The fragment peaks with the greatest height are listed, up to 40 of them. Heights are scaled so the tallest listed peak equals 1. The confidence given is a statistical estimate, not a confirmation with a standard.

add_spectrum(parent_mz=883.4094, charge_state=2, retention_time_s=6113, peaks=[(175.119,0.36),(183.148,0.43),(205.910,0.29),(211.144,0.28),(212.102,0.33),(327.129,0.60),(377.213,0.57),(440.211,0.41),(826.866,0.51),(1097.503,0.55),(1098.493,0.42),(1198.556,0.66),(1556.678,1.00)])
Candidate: LPNDQTGDC[+57.0215]QLFTTR (very strong, 99%)
Modified residues: carbamidomethylation on C9
Elemental formula: C73H116N22O27S
Error: -3.3 ppm
Explained intensity: 73%
Backbone bonds with an ion: 7 of 14
Protein: D-amino acid dehydrogenase 1 (dadA1, Q9HTQ0)
Annotation: 175.119 = y1, 183.148 = a2, 211.144 = b2, 212.102 = PN internal, 327.129 = PND internal, 377.213 = y3, 440.211 = b4, 826.866 = y14^2, 1097.503 = y9, 1198.556 = y10

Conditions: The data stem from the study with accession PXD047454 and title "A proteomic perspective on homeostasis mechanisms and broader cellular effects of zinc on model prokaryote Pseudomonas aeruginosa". organism=Pseudomonas aeruginosa PAO1. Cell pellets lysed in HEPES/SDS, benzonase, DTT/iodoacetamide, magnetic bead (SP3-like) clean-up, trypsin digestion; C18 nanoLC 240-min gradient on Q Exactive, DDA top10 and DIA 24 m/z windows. Experimental condition: material: cells; medium: M9 minimal medium; time: 16 h (mid-log phase). Digested with trypsin. The data come from Q Exactive.